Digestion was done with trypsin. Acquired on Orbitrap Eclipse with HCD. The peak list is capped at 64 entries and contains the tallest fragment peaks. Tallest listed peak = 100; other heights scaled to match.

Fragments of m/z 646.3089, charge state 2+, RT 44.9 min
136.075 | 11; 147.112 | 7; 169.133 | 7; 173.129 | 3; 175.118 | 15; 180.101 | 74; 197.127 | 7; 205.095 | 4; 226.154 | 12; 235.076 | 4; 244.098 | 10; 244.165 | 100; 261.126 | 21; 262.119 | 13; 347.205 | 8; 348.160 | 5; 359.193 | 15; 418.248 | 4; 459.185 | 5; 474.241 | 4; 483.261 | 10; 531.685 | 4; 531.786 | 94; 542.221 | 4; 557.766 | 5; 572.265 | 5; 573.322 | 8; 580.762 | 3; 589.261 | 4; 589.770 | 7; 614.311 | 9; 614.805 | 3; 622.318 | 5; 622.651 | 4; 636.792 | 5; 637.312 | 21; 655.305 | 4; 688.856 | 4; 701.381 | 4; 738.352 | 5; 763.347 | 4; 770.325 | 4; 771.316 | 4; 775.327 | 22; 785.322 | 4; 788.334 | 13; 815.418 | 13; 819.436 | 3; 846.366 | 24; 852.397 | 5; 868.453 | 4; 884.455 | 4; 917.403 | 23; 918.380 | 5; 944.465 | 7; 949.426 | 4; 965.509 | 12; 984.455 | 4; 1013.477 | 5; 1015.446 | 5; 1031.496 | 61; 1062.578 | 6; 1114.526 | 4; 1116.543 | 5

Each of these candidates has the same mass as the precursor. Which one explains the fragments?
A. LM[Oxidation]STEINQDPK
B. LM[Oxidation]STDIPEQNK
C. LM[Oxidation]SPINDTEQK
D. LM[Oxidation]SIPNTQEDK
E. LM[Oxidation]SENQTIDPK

The answer is E, LM[Oxidation]SENQTIDPK. Per candidate, the matched b and y ions number 8 for A, 6 for B, 6 for C, 6 for D and 11 for E.

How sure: 0.99
Peak annotations: y(1) (147.112); b(2)-64 (197.127); y(2)-18 (226.154); y(2) (244.165); b(2) (261.126); b(3) (348.160); y(3) (359.193); b(4)-18 (459.185); y(5) (573.322); y(10)-18^2+ (580.762); y(10)^2+ (589.770); prec-64^2+ (614.311); prec-18^2+ (637.312); b(6)-64 (655.305); y(6) (701.381); y(7) (815.418); y(8) (944.465); b(9)-64 (984.455); y(9)-18 (1013.477); y(9) (1031.496)
Likely also present: FGGLAAGEDNGQR [z=2] - y(1) (175.118); b(2) (205.095); b(3) (262.119); y(4) (474.241); y(7) (775.327); y(8) (846.366); y(9) (917.403)